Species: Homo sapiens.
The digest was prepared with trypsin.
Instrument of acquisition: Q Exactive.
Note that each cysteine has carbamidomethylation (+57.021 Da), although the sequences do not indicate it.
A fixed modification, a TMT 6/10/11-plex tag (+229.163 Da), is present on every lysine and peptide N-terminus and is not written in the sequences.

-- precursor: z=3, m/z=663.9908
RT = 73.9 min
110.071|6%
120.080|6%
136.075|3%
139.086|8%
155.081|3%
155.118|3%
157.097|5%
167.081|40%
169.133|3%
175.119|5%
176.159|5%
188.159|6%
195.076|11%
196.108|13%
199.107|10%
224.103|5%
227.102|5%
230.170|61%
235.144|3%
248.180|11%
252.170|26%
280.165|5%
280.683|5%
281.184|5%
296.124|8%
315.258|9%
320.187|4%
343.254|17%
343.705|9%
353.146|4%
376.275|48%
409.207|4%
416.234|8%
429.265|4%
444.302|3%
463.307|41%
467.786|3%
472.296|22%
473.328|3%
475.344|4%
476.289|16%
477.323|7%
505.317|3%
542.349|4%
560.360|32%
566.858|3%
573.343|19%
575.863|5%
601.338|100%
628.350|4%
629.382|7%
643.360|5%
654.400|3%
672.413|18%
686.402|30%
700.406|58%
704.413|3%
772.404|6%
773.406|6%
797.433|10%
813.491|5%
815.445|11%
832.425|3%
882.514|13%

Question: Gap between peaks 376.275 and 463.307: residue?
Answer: Gap of 87.032 observed, consistent with residue mass 87.032 for serine (S).

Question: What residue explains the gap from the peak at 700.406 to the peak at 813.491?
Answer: That is a gap of 113.085, so it matches leucine or isoleucine (L/I) (residue mass 113.084).

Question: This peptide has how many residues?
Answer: 13 residues in total.

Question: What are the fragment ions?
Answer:
PE-CO internal: 199.107
PE internal: 227.102
intact tag: 230.170
y3^2: 280.683
a1: 315.258
b1: 343.254
y5-H3PO4^2: 343.705
y1: 376.275
a2: 444.302
y2: 463.307
b2: 472.296
y3-H2O: 542.349
y3: 560.360
a3: 573.343
b3: 601.338
y4-H3PO4: 629.382
a4: 672.413
y5-H3PO4: 686.402
b4: 700.406
b5: 813.491
y6-H3PO4: 815.445
b6-H3PO4: 882.514

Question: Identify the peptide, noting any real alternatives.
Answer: IEEVLS[+79.9663]PEGS[+79.9663]PSK (0.99)

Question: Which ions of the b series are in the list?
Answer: b1, b2, b3, b4 and b5.

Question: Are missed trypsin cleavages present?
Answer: Zero missed sites.